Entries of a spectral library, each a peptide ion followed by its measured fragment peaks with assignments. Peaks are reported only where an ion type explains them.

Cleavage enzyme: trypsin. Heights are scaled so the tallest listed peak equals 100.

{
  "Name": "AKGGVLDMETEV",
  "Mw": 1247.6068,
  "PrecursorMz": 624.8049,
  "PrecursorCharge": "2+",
  "msms": [[229.112, 15, "y2-H2O"], [330.158, 12, "y3-H2O"], [348.170, 24, "y3"], [360.134, 17, "internal ETE"], [376.111, 19, "internal DME"], [413.246, 52, "b5"], [442.220, 24, "b9-H2O^2+"], [451.229, 10, "b9^2+"], [492.737, 50, "b10-H2O^2+"], [501.742, 9, "b10^2+"], [526.325, 18, "b6"], [566.262, 20, "b11^2+"], [641.357, 100, "b7"], [772.392, 43, "b8"], [901.440, 44, "b9"], [984.465, 24, "b10-H2O"], [1002.496, 16, "b10"]]
}
How sure: 99%

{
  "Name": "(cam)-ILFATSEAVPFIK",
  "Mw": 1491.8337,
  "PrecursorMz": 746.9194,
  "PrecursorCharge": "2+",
  "msms": [[256.200, 99, "a2"], [260.192, 4, "y2"], [284.191, 45, "b2"], [288.116, 16, "internal SEA"], [407.261, 6, "y3"], [431.260, 37, "b3"], [487.265, 2, "y9-H2O^2+"], [502.297, 15, "b4"], [504.311, 100, "y4"], [523.286, 6, "y10-NH3^2+"], [596.817, 5, "y11-NH3^2+"], [603.352, 5, "b5"], [603.388, 10, "y5"], [672.365, 5, "b6-H2O"], [674.413, 7, "y6"], [801.420, 5, "b7-H2O"], [803.462, 9, "y7"], [819.434, 3, "b7"], [890.457, 4, "b8"], [890.491, 14, "y8"], [991.549, 11, "y9"], [1062.585, 27, "y10"], [1209.656, 19, "y11"], [1322.755, 5, "y12"]]
}
How sure: 85%

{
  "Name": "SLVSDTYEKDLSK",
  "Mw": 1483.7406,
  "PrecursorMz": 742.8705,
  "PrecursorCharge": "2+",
  "msms": [[216.131, 1, "y2-H2O"], [300.187, 3, "b3"], [347.223, 4, "y3"], [387.224, 1, "b4"], [462.251, 1, "y4"], [502.249, 1, "b5"], [536.230, 2, "internal YEKD"], [569.775, 1, "b10^2+"], [590.351, 5, "y5"], [603.288, 2, "b6"], [633.811, 1, "y11-H2O^2+"], [719.390, 6, "y6"], [734.368, 3, "precursor-NH3^2+"], [882.453, 1, "y7"], [983.506, 1, "y8"], [1098.519, 4, "y9"], [1185.561, 1, "y10"], [1284.623, 20, "y11"], [1484.739, 100, "precursor"]]
}
How sure: 99%